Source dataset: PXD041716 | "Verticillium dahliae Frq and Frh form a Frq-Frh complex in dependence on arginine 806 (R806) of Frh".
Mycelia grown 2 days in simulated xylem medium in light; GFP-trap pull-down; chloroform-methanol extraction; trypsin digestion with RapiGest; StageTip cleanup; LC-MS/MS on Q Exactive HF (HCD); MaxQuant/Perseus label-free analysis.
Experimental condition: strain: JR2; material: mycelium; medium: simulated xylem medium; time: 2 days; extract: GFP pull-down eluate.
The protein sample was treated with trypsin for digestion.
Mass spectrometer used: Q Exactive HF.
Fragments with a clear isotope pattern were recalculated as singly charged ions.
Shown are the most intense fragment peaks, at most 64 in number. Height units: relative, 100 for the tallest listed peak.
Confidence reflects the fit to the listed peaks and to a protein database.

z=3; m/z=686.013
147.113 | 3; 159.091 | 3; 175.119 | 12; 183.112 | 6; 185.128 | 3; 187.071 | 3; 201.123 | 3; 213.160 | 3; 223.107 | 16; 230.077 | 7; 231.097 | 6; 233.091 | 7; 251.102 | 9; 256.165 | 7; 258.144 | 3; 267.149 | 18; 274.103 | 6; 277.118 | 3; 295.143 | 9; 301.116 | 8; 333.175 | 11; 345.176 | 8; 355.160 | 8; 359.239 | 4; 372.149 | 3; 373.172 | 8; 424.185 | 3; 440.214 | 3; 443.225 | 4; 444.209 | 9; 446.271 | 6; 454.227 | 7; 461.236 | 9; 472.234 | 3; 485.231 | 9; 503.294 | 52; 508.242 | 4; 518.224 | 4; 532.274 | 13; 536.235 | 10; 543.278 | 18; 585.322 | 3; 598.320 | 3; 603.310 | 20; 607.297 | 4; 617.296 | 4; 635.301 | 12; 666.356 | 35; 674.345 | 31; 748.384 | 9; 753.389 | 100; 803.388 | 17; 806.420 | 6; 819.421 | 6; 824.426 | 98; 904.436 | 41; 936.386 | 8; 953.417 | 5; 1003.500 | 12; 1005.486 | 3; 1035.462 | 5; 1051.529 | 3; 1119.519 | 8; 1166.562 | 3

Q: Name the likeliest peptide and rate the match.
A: YSEGVVIAADNLASYGSLAR
Probability: 0.90

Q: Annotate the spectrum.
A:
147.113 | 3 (unassigned); 159.091 | 3 (unassigned); 175.119 | 12 (y1); 183.112 | 6 (int. SL-H2O); 185.128 | 3 (int. IA); 187.071 | 3 (int. EG); 201.123 | 3 (int. SL); 213.160 | 3 (int. VI); 223.107 | 16 (a2); 230.077 | 7 (int. DN); 231.097 | 6 (unassigned); 233.091 | 7 (b2-H2O); 251.102 | 9 (b2); 256.165 | 7 (int. GVV); 258.144 | 3 (int. GSL); 267.149 | 18 (unassigned); 274.103 | 6 (int. SEG); 277.118 | 3 (unassigned); 295.143 | 9 (unassigned); 301.116 | 8 (int. ADN); 333.175 | 11 (unassigned); 345.176 | 8 (unassigned); 355.160 | 8 (unassigned); 359.239 | 4 (y3); 372.149 | 3 (int. AADN); 373.172 | 8 (int. SEGV); 424.185 | 3 (unassigned); 440.214 | 3 (unassigned); 443.225 | 4 (unassigned); 444.209 | 9 (unassigned); 446.271 | 6 (y4); 454.227 | 7 (unassigned); 461.236 | 9 (unassigned); 472.234 | 3 (unassigned); 485.231 | 9 (unassigned); 503.294 | 52 (y5); 508.242 | 4 (a5); 518.224 | 4 (b5-H2O); 532.274 | 13 (unassigned); 536.235 | 10 (b5); 543.278 | 18 (unassigned); 585.322 | 3 (unassigned); 598.320 | 3 (unassigned); 603.310 | 20 (unassigned); 607.297 | 4 (unassigned); 617.296 | 4 (b6-H2O); 635.301 | 12 (b6); 666.356 | 35 (y6); 674.345 | 31 (unassigned); 748.384 | 9 (b7); 753.389 | 100 (y7); 803.388 | 17 (unassigned); 806.420 | 6 (y8-H2O); 819.421 | 6 (b8); 824.426 | 98 (y8); 904.436 | 41 (unassigned); 936.386 | 8 (unassigned); 953.417 | 5 (unassigned); 1003.500 | 12 (unassigned); 1005.486 | 3 (b10); 1035.462 | 5 (unassigned); 1051.529 | 3 (unassigned); 1119.519 | 8 (b11); 1166.562 | 3 (y11)

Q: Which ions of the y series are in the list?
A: y1, y3, y4, y5, y6, y7, y8 and y11.

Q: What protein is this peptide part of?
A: Proteasome subunit beta (BJF96_g2146, A0A2J8CBR0), residues 48 to 67.

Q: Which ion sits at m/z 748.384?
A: The peak at m/z 748.384 belongs to b7, i.e. the first 7 residues (YSEGVVI), charge 1+.